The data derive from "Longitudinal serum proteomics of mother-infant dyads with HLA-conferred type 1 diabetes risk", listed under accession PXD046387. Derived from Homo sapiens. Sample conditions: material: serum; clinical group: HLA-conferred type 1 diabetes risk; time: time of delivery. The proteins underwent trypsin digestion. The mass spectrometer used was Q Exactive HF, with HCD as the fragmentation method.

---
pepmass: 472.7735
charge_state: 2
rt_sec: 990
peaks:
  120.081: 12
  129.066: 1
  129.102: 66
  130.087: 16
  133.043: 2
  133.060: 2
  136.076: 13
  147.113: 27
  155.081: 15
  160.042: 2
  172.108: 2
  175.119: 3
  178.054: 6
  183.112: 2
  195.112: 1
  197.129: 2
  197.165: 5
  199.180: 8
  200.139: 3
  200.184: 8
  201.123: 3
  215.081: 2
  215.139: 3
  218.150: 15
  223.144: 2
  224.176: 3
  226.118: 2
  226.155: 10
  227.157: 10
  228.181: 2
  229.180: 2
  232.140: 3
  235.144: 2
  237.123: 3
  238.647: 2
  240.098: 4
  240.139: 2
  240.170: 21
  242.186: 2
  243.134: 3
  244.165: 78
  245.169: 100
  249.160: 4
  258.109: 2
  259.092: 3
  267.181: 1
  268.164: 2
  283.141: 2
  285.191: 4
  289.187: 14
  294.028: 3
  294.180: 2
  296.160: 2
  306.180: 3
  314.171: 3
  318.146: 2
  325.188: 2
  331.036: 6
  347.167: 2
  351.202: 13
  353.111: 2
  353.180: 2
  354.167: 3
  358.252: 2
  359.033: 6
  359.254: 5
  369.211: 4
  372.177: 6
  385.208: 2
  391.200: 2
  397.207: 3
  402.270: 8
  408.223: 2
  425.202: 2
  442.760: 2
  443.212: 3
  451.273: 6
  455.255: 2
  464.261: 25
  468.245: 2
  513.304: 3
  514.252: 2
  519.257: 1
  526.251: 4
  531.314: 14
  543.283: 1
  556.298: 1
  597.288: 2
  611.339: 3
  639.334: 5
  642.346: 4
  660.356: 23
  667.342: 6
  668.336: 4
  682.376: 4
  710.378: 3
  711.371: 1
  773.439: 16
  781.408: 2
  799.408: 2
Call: (carb)-KIEEIAAK - strong
Mods: carbamylation on the N-terminus
Calculated monoisotopic mass: 943.5338 Da
Precursor mass error: -1.5 ppm
Organism: Homo sapiens
Measured neutral mass: 943.532 Da
Residues the ladder does not order: none
Peak annotations: y1-H2O at 129.102, y1-NH3 at 130.087, y1 at 147.113, b1 at 172.108, y2-H2O at 200.139, y2-NH3 at 201.123, y2 at 218.150, b2-H2O at 267.181, b2-NH3 at 268.164, b2 at 285.191, y3 at 289.187, internal EIA-H2O at 296.160, internal EIA at 314.171, internal IEE-H2O at 354.167, internal IEE at 372.177, internal EIAA at 385.208, b3-NH3 at 397.207, y4 at 402.270, internal EEIA at 443.212, p-NH3^2 at 464.261, y5-H2O at 513.304, b4-NH3 at 526.251, y5 at 531.314, b4 at 543.283, b5-NH3 at 639.334, y6-H2O at 642.346, y6 at 660.356, b6-NH3 at 710.378, y7 at 773.439, b7-NH3 at 781.408